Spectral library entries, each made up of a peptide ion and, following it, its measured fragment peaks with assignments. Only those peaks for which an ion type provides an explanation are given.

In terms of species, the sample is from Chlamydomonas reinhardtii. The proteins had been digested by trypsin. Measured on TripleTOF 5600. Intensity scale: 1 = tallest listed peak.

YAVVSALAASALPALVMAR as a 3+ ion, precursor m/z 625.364
169.101; 0.029 [int. PA]
207.118; 0.062 [a_2+]
235.114; 0.076 [b_2+]
256.169; 0.029 [int. ALA]
282.187; 0.051 [int. ALP]
377.201; 0.051 [y_3+]
381.256; 0.022 [int. PALV]
433.250; 0.037 [b_4+]
458.262; 0.075 [y_4-H2O+]
476.273; 0.113 [y_4+]
512.295; 0.034 [int. PALVM]
573.313; 0.060 [b_6-H2O+]
589.341; 0.076 [y_5+]
591.328; 0.083 [b_6+]
660.385; 0.073 [y_6+]
704.405; 0.094 [b_7+]
757.447; 1.000 [y_7+]
775.447; 0.063 [b_8+]
846.475; 0.054 [b_9+]
870.520; 0.090 [y_8+]
915.476; 0.036 [b_10-H2O+]
941.567; 0.047 [y_9+]
986.536; 0.062 [b_11-H2O+]
1028.611; 0.094 [y_10+]
1099.634; 0.054 [y_11+]
Confidence: 99%

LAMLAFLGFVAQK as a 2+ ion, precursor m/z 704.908
104.056; 0.423 [immonium M]
120.084; 0.151 [immonium F]
185.132; 0.423 [b_2+]
275.175; 0.302 [y_2+]
316.175; 0.635 [b_3+]
318.185; 0.423 [int. FLG]
346.210; 0.484 [y_3+]
387.208; 0.181 [int. AMLA]
429.260; 0.182 [b_4+]
445.275; 0.272 [y_4+]
500.294; 0.182 [b_5+]
592.359; 0.302 [y_5+]
647.365; 0.212 [b_6+]
649.380; 1.000 [y_6+]
745.421; 0.228 [y_7-NH3+]
762.448; 0.432 [y_7+]
909.531; 1.000 [y_8+]
980.558; 0.665 [y_9+]
1093.656; 0.484 [y_10+]
1224.698; 0.574 [y_11+]
1295.733; 0.152 [y_12+]
Confidence: 99%

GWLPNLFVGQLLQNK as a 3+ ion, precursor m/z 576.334
120.085; 0.183 [immonium F]
212.108; 0.310 [int. PN]
216.119; 0.318 [a_2+]
244.114; 0.909 [b_2+]
261.163; 0.228 [y_2+]
285.162; 0.053 [int. VGQ]
325.194; 0.381 [int. LPN]
357.197; 0.163 [b_3+]
371.211; 0.124 [y_3-H2O+]
372.196; 0.208 [y_3-NH3+]
389.222; 0.196 [y_3+]
438.275; 0.052 [int. LPNL]
450.282; 0.035 [y_8++]
472.264; 0.174 [int. PNLF]
485.280; 0.036 [y_4-NH3+]
502.310; 0.437 [y_4+]
551.271; 0.036 [b_5-NH3+]
568.290; 0.064 [b_5+]
571.328; 0.138 [int. PNLFV]
615.393; 0.371 [y_5+]
664.350; 0.050 [b_6-NH3+]
681.383; 0.282 [b_6+]
685.909; 0.328 [y_12++]
726.422; 0.086 [y_6-NH3+]
742.447; 0.230 [y_13++]
783.448; 0.174 [y_7-NH3+]
800.474; 1.000 [y_7+]
811.421; 0.064 [b_7-NH3+]
828.451; 0.176 [b_7+]
882.512; 0.065 [y_8-NH3+]
899.545; 0.443 [y_8+]
1046.607; 0.274 [y_9+]
1112.600; 0.038 [b_10+]
1159.704; 0.098 [y_10+]
1273.731; 0.041 [y_11+]
1353.788; 0.052 [y_12-NH3+]
Confidence: 99%

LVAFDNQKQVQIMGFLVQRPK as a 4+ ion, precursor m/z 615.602
120.081; 0.178 [immonium F]
129.105; 0.116 [y_1-H2O+]
185.169; 0.727 [a_2+]
213.164; 0.431 [b_2+]
244.167; 0.152 [y_2+]
284.203; 0.090 [b_3+]
400.278; 0.123 [y_3+]
528.331; 0.320 [y_4+]
627.403; 0.695 [y_5+]
726.070; 0.130 [y_18+++]
740.489; 0.430 [y_6+]
749.757; 1.000 [y_19+++]
782.783; 0.160 [y_20+++]
887.554; 0.235 [y_7+]
927.554; 0.102 [y_8-NH3+]
944.571; 0.072 [y_8+]
1075.615; 0.825 [y_9+]
1188.700; 0.083 [y_10+]
1316.739; 0.091 [y_11+]
1671.994; 0.101 [y_14+]
2029.142; 0.116 [y_17+]
Confidence: 99%

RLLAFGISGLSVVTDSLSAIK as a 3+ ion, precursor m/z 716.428
120.083; 0.115 [immonium F]
147.116; 0.090 [y_1+]
201.124; 0.084 [y_4-NH3++]
304.116; 0.094 [int. TDS]
316.154; 0.094 [int. VTD]
331.241; 0.100 [y_3+]
418.271; 0.158 [y_4+]
420.768; 0.105 [b_8-H2O++]
449.280; 0.094 [b_9-H2O++]
454.323; 0.115 [b_4+]
458.269; 0.105 [b_9++]
531.362; 0.087 [y_5+]
549.332; 0.084 [b_11-H2O++]
558.344; 0.126 [b_11++]
601.392; 0.126 [b_5+]
618.389; 0.199 [y_6+]
630.415; 0.084 [a_6+]
658.406; 0.675 [b_6+]
733.419; 0.210 [y_7+]
743.499; 0.178 [a_7+]
771.498; 0.378 [b_7+]
834.475; 0.759 [y_8+]
858.534; 0.325 [b_8+]
915.528; 0.241 [b_9+]
933.541; 1.000 [y_9+]
1028.618; 0.105 [b_10+]
1032.586; 0.136 [y_10+]
1087.673; 0.126 [a_11+]
1097.656; 0.452 [b_11-H2O+]
1115.649; 0.094 [b_11+]
1119.641; 0.136 [y_11+]
1186.743; 0.116 [a_12+]
1214.746; 0.178 [b_12+]
Confidence: 99%